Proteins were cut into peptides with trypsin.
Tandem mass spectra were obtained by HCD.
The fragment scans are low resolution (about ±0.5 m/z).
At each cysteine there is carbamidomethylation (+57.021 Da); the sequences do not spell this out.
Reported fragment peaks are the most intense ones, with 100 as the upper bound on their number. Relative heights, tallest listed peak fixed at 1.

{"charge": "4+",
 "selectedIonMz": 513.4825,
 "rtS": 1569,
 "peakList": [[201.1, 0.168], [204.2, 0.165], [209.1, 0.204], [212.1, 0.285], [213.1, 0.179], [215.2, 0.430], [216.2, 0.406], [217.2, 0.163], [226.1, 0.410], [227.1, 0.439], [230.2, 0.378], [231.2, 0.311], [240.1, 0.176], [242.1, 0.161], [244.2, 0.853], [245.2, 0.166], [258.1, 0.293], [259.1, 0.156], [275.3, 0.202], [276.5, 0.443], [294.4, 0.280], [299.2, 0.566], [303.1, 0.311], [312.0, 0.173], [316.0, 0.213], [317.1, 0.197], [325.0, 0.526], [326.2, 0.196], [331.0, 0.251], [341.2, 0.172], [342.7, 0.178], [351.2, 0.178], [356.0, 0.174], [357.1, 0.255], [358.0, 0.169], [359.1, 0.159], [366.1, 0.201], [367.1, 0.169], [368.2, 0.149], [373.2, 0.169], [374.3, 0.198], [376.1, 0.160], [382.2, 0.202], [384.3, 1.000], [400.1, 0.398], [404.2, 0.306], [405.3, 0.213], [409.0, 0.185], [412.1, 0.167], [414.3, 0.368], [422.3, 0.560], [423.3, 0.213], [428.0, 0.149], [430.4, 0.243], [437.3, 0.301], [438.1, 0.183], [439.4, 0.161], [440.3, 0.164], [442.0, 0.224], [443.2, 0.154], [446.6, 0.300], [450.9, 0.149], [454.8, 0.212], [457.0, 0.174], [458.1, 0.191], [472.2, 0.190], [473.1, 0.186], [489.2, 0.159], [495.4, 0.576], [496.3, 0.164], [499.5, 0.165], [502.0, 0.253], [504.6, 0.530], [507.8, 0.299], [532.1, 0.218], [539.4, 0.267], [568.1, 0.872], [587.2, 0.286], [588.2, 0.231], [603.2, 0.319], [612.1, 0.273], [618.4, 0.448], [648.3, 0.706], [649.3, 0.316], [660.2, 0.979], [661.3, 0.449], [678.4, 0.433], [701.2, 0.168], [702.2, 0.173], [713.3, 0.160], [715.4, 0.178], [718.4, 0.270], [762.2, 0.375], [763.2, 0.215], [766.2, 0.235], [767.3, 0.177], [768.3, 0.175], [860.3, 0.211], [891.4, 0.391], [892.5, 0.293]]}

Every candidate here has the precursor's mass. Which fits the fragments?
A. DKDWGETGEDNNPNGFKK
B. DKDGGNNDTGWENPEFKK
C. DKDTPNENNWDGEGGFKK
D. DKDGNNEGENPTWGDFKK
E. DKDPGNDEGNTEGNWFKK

B (DKDGGNNDTGWENPEFKK). In terms of matched b and y ions, the counts are 10 for A, 28 for B, 9 for C, 9 for D and 11 for E.

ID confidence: 0.99
Peak identities:
568.1,y9^2
244.2,b2
648.3,y5
422.3,y3
618.4,y10^2
891.4,y7
762.2,y6
649.3,y5+i
404.2,y3-18
587.2,b6
763.2,y6+i
423.3,y3+i
275.3,y2
702.2,b13^2
701.2,b7